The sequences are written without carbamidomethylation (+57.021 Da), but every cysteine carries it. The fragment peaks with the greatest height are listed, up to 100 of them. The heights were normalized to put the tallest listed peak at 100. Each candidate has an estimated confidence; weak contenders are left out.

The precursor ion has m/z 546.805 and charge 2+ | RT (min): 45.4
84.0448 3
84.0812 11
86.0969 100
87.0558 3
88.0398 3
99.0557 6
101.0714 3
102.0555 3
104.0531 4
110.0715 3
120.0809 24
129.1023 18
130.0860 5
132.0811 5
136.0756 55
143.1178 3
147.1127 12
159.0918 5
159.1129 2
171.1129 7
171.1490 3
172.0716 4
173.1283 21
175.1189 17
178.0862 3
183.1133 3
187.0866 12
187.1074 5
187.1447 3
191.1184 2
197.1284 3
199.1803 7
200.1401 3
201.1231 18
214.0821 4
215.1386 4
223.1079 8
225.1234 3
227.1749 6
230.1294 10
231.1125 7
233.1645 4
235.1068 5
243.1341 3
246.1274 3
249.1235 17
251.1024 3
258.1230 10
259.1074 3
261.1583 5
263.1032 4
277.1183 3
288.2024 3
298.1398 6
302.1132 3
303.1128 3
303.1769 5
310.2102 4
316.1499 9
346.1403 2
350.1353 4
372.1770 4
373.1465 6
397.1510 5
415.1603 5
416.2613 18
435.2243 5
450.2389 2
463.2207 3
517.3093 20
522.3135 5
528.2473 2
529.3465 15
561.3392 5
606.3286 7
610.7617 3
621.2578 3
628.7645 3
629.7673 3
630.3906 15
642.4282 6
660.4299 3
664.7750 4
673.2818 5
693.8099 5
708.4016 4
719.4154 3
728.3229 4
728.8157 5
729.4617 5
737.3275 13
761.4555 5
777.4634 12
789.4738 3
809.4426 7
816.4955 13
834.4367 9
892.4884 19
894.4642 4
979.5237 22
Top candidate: EFSSLILQR - 99%
Molecular formula: C49H81N13O15; Intensity explained: 30%; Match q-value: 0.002; Protein match: VWFA domain-containing protein (PSYICH_LOCUS4565, A0A9P0CR17); Organism: Psylliodes chrysocephalus; Precursor neutral mass: 1091.595 Da
Annotation:
84.04 imm E-H2O
86.10 imm L/I
101.07 imm Q
102.06 a1
120.08 imm F
175.12 y1
249.12 a2
259.11 b2-H2O
277.12 b2
303.18 y2
346.14 b3-H2O
416.26 y3
435.22 int(FSSL)
529.35 y4
642.43 y5
729.46 y6
816.50 y7
Apparently also in the isolation window: AWDIGVATMK [z=2] - y1 147.11, b2 258.12, y4 450.24, y6 606.33, y7 719.42, y8 834.44

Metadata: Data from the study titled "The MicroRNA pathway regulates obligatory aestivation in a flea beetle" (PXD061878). The sample was prepared from Psylliodes chrysocephalus. Protein digestion was performed with trypsin. Fragmentation was carried out by HCD, with Q Exactive as the instrument.